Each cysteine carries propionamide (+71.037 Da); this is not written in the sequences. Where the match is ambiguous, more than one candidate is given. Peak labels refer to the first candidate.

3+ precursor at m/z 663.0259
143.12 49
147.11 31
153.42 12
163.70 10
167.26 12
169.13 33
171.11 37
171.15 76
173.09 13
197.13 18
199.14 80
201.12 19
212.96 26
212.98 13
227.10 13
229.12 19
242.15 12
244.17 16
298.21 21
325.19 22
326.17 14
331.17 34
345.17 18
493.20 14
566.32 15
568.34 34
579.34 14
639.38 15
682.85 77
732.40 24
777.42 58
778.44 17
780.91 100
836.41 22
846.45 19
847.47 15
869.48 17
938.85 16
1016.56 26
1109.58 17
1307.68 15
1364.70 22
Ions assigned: {"y1": 147.11, "int. PV-CO": 169.13, "a2": 171.15, "int. PV": 197.13, "b2": 199.14, "int. VE-CO": 201.12, "int. EP": 227.10, "int. VE": 229.12, "b3": 298.21, "int. VEP": 326.17, "y12(2+)": 682.85, "y13(2+)": 732.40, "y6": 777.42, "y14(2+)": 780.91, "y15-H2O(2+)": 836.41, "y9": 1109.58, "b13": 1307.68, "y12": 1364.70}
Proposed peptides:
#1 VVVEPVGPTGFQPETFRK	0.99
Modified residues: none | Calculated monoisotopic mass: 1986.0575 Da | Precursor error: -0.8 ppm | Share of listed intensity explained: 58% | Cleavages seen: 9 of 17 | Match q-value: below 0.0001 | Source protein: Large ribosomal subunit protein mL37 (MRPL37, A4FUC0) | Protein positions: 396-413 | Observed mass: 1986.056 Da | Residues whose order the peaks leave open: G7-T9, G10-Q12, E14-R17

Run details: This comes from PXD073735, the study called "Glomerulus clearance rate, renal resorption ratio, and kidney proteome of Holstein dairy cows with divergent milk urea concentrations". The specimen is from Bos taurus. Sample conditions: strain: German Holstein; material: kidney cortex and medulla; medium: total mixed ration, 15% crude protein. Digestion was done with trypsin. Analysis was carried out on Q Exactive HF.